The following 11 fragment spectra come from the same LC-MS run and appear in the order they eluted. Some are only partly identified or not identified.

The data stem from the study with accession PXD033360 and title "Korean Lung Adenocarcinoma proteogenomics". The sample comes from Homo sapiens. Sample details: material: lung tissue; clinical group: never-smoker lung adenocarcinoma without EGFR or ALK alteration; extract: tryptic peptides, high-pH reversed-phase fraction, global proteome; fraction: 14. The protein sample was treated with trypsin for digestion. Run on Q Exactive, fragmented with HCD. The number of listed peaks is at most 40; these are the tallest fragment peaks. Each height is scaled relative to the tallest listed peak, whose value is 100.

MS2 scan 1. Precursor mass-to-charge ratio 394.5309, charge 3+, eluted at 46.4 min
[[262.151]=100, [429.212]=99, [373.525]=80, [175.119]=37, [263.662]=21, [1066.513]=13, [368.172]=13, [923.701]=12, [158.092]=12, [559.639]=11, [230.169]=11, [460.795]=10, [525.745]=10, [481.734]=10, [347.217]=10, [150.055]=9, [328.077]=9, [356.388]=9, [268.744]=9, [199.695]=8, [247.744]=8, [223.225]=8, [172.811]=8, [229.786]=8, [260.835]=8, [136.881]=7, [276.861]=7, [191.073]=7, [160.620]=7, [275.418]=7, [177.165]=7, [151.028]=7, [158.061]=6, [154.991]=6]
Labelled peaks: nothing assigned
Rank 1: no confident match

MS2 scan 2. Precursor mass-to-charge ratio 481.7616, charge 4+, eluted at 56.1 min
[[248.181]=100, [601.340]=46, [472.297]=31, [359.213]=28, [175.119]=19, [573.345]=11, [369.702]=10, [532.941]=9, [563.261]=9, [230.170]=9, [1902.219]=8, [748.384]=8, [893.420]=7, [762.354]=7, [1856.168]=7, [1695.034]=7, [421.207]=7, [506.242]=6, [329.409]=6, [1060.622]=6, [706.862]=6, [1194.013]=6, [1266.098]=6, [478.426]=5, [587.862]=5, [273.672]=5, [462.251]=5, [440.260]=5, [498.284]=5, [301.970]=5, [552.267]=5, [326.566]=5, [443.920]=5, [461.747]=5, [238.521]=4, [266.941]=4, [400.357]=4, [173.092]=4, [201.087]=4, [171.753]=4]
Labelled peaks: nothing assigned
Rank 1: none found

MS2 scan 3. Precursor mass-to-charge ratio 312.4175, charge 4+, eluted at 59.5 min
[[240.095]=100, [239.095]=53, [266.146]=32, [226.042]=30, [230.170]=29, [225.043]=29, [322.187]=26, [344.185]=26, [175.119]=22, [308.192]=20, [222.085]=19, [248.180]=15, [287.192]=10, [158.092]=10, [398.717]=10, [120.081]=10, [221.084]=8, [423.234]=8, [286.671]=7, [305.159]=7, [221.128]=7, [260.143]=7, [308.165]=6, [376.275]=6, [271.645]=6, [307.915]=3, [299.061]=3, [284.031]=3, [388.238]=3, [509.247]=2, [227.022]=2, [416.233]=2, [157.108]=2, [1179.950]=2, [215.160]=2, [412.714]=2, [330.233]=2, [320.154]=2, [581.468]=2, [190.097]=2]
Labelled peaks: 175.119 = y1, 322.187 = y2, 423.234 = y3, 287.192 = b1, 416.233 = b2, 286.671 = b3++, 344.185 = b4++, 412.714 = b5++, 157.108 = y1-H2O, 158.092 = y1-NH3, 305.159 = y2-NH3, 271.645 = y4-H2O++, 388.238 = a2, 307.915 = precursor-H2O++++, 308.165 = precursor-NH3++++, 120.081 = imm. F, 230.170 = tag ion
Rank 1: [TMT6plex]-GERDHTFR
Probability correct: 0.99
Molecular formula: C50[13C]4H84N17[15N]O16 | Species: Homo sapiens | Residues the ladder does not order: none

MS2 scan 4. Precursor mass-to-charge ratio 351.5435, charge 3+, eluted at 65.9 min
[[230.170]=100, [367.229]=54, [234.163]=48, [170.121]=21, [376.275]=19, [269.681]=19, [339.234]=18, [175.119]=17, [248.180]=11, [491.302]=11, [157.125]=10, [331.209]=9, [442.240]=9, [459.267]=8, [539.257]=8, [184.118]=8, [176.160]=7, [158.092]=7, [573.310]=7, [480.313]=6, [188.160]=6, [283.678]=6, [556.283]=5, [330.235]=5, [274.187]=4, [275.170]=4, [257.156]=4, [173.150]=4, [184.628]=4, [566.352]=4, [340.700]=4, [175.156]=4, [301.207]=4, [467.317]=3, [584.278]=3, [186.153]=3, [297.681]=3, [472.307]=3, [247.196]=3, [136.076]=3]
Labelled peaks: 175.119 = y1, 274.187 = y2, 331.209 = y3, 459.267 = y4, 573.310 = y5, 367.229 = b1, 184.118 = b1++, 480.313 = b2, 297.681 = b3++, 158.092 = y1-NH3, 442.240 = y4-NH3, 556.283 = y5-NH3, 339.234 = a1, 230.170 = tag ion
Rank 1: [TMT6plex]-HLNQGVR
Probability correct: 0.85
Lower-ranked matches: [TMT6plex]-HINGQVR (0.10)
Molecular formula: C42[13C]4H78N15[15N]O12 | Species: Homo sapiens | Residues the ladder does not order: none

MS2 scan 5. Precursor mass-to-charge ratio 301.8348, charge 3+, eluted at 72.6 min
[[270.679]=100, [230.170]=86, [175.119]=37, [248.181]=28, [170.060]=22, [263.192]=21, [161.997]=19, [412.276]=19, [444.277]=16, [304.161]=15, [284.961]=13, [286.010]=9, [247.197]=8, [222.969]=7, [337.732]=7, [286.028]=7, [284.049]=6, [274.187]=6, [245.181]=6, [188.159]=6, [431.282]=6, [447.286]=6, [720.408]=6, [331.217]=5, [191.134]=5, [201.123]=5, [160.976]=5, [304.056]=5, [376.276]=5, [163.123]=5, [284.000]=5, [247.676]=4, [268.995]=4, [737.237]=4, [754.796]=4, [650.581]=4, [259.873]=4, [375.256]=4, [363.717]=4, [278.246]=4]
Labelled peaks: nothing assigned
Rank 1: no confident match

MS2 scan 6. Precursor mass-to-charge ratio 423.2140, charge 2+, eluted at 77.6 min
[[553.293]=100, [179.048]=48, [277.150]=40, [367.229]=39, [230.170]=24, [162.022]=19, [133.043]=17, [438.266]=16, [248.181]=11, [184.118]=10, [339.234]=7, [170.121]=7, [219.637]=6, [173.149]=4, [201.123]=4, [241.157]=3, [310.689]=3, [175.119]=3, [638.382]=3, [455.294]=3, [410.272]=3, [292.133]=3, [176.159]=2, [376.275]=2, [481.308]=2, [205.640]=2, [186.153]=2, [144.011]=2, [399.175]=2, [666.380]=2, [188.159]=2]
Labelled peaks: nothing assigned
Rank 1: no peptide assigned

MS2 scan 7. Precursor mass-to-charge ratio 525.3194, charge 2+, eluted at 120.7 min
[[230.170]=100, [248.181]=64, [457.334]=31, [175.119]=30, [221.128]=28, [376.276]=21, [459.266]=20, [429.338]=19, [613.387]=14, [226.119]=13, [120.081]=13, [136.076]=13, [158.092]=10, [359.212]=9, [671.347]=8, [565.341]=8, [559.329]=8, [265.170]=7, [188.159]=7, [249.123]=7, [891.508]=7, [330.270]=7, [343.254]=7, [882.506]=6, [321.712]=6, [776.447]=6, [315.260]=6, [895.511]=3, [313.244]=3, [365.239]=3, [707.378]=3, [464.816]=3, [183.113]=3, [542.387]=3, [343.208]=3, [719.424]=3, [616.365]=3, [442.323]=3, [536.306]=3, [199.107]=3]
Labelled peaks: 175.119 = y1, 707.378 = y6, 343.254 = b1, 442.323 = b2, 613.387 = b4, 776.447 = b5, 158.092 = y1-NH3, 315.260 = a1, 136.076 = imm. Y, 230.170 = tag ion
Rank 1: [TMT6plex]-LVGNYVR
Probability correct: 0.75

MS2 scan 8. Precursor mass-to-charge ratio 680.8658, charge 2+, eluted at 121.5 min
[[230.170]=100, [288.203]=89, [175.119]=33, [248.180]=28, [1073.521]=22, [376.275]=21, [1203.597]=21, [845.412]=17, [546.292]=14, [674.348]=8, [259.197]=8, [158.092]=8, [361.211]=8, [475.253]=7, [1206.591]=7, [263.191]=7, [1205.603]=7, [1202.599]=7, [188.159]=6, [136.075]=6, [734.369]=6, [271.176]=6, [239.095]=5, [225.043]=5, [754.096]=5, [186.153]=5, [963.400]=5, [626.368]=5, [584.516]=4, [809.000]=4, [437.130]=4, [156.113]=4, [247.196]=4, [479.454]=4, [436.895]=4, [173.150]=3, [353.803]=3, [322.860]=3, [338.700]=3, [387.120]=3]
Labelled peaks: 175.119 = y1, 288.203 = y2, 361.211 = b1, 475.253 = b2, 546.292 = b3, 674.348 = b4, 845.412 = b6, 1073.521 = b8, 158.092 = y1-NH3, 271.176 = y2-NH3, 230.170 = tag ion
Rank 1: [TMT6plex]-MNAQGNLDLR
Probability correct: 0.90
Molecular formula: C53[13C]4H98N17[15N]O18S | Species: Homo sapiens | Residues the ladder does not order: G5-N6, L7-D8

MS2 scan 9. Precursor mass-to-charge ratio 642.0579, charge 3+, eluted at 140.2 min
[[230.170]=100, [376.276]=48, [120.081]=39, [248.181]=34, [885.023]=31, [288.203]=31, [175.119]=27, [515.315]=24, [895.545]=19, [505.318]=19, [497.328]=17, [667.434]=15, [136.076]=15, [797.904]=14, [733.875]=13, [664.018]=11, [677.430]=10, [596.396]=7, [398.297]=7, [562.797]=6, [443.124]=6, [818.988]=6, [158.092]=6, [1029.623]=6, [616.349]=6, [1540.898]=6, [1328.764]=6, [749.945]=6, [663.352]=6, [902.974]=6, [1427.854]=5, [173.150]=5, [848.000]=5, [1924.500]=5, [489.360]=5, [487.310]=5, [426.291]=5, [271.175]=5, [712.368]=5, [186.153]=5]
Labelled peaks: nothing assigned
Rank 1: unknown

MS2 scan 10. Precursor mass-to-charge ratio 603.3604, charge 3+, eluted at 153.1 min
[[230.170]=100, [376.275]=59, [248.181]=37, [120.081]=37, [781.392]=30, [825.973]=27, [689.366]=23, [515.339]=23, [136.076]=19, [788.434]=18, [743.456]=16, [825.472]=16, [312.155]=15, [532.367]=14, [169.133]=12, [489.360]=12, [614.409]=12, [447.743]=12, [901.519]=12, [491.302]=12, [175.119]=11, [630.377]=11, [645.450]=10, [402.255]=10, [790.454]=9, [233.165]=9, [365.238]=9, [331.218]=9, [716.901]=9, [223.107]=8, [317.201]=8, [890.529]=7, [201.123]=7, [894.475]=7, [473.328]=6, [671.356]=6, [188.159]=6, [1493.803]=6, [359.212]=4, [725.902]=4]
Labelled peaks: 376.275 = y1, 491.302 = y2, 317.201 = b1, 689.366 = b5, 788.434 = b6, 901.519 = b7, 716.901 = b11++, 630.377 = y3-NH3, 743.456 = y4-NH3, 890.529 = y5-NH3, 671.356 = b5-H2O, 120.081 = imm. F, 230.170 = tag ion
Rank 1: [TMT6plex]-SVADSVLFLRDK[TMT6plex]
Probability correct: 0.98
Molecular formula: C76[13C]8H140N18[15N]2O23 | Species: Homo sapiens | Residues the ladder does not order: V2-S5, F8-R10

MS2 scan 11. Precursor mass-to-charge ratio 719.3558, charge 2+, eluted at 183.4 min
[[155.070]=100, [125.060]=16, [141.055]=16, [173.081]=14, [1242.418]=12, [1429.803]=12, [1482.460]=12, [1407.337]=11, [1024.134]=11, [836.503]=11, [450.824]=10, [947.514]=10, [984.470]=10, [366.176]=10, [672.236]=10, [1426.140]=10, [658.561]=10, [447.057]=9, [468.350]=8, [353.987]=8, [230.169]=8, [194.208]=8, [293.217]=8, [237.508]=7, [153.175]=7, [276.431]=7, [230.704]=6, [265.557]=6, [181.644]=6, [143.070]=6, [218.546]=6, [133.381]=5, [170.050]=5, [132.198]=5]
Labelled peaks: nothing assigned
Rank 1: unidentified